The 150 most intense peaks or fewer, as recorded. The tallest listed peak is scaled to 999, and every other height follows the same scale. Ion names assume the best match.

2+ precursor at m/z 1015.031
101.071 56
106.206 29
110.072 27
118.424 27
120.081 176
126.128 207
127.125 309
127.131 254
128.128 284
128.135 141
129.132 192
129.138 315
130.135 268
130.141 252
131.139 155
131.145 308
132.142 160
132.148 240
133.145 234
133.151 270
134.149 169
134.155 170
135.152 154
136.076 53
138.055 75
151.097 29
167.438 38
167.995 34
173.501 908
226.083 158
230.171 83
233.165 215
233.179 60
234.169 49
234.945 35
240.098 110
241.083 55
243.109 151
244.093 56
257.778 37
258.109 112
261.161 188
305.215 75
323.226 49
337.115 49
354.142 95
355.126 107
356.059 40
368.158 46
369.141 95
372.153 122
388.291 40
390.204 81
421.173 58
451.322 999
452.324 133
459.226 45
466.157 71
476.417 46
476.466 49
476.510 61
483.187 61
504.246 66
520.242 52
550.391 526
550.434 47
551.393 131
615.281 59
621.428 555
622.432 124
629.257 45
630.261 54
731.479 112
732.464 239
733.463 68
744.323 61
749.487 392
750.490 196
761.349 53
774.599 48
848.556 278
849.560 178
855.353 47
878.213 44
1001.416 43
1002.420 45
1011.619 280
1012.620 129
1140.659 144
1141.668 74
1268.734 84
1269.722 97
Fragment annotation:
* 451.322 = y1
* 550.391 = y2
* 621.428 = y3
* 749.487 = y4
* 848.556 = y5
* 1011.619 = y6
* 1140.659 = y7
* 261.161 = b2
* 390.204 = b3
* 504.246 = b4
* 761.349 = b6
* 731.479 = y4-H2O
* 732.464 = y4-NH3
* 615.281 = b5-NH3
* 744.323 = b6-NH3
* 1001.416 = b8-NH3
* 233.165 = a2
* 226.083 = int EN-H2O
* 240.098 = int QE-H2O
* 243.109 = int NQ
* 244.093 = int EN
* 258.109 = int QE
* 354.142 = int ENQ-H2O
* 372.153 = int ENQ
* 421.173 = int QEY
* 520.242 = int QEYV
* 101.071 = Imm-Q
* 120.081 = Imm-F
* 136.076 = Imm-Y
* 305.215 = whole tag
* 126.128 = tag reporter
* 127.125 = tag reporter
* 127.131 = tag reporter
* 128.128 = tag reporter
* 128.135 = tag reporter
* 129.132 = tag reporter
* 129.138 = tag reporter
* 130.135 = tag reporter
* 130.141 = tag reporter
* 131.139 = tag reporter
* 131.145 = tag reporter
* 132.142 = tag reporter
* 132.148 = tag reporter
* 133.145 = tag reporter
* 133.151 = tag reporter
* 134.149 = tag reporter
* 134.155 = tag reporter
* 135.152 = tag reporter
* 234.169 = a2 isotope
* 452.324 = y1 isotope
* 551.393 = y2 isotope
* 622.432 = y3 isotope
* 733.463 = y4-NH3 isotope
* 750.490 = y4 isotope
* 849.560 = y5 isotope
* 1002.420 = b8-NH3 isotope
* 1012.620 = y6 isotope
* 1141.668 = y7 isotope
Putative IDs:
1. FLENQEQEYVQAVK[+304.2071], 0.99
Molecular formula: C85[13C]7H142N20[15N]2O29
Calculated monoisotopic mass: 2028.0489 Da
Bond coverage: 11 of 13
Protein's organism: Mus musculus
Neutral mass: 2028.047 Da
Residues the ladder does not order: F1-L2, Q5-E6

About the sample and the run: Derived from Mus musculus. For digestion, trypsin was used. Peptides were fragmented with HCD and the spectra were recorded on Orbitrap Fusion.